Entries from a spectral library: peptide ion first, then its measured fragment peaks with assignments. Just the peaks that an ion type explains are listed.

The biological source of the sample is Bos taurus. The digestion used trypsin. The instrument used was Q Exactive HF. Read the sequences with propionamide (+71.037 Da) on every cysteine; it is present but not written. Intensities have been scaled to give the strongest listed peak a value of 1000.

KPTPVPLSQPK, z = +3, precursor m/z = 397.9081
  86.097 <1000> (immonium L/I)
  129.102 <454> (y1-H2O)
  84.081 <279> (immonium K-NH3)
  669.396 <248> (y6)
  147.113 <234> (y1)
  244.165 <230> (y2)
  335.199 <170> (y6^2)
  226.155 <138> (b2)
  424.254 <129> (b4)
  459.254 <111> (y4)
  572.336 <104> (y5)
  523.325 <93> (b5)
  101.071 <91> (immonium Q)
  327.202 <78> (b3)
  84.045 <77> (immonium Q-NH3)
Match confidence: confident

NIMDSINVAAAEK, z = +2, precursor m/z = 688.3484
  200.140 <1000> (a2)
  129.102 <376> (y1-H2O)
  1148.562 <348> (y11)
  228.135 <330> (b2)
  147.113 <306> (y1)
  1017.519 <173> (y10)
  342.144 <163> (b3-NH3)
  130.087 <162> (y1-NH3)
  489.263 <157> (y5)
  702.379 <155> (y7)
  102.055 <149> (immonium E)
  104.053 <131> (immonium M)
  418.229 <123> (y4)
  902.497 <110> (y9)
Match confidence: confident

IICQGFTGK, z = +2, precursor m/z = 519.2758
  86.097 <1000> (immonium L/I)
  199.180 <676> (a2)
  811.375 <478> (y7)
  509.271 <151> (y5)
  227.175 <123> (b2)
  924.461 <81> (y8)
  637.328 <80> (y6)
  129.102 <76> (y1-H2O)
  305.181 <76> (y3)
  406.193 <67> (y7^2)
  620.306 <64> (y6-NH3)
  303.111 <58> (internal-CQ)
  204.135 <55> (y2)
  462.731 <42> (y8^2)
  360.136 <39> (internal-CQG)
  147.113 <29> (y1)
  452.253 <27> (y4)
  793.375 <26> (y7-H2O)
  619.326 <25> (y6-H2O)
  288.137 <22> (internal-IC)
  401.222 <21> (b3)
  84.081 <21> (immonium K-NH3)
  101.071 <20> (immonium Q)
  260.143 <17> (internal-IC-CO)
  130.086 <14> (y1-NH3)
Match confidence: confident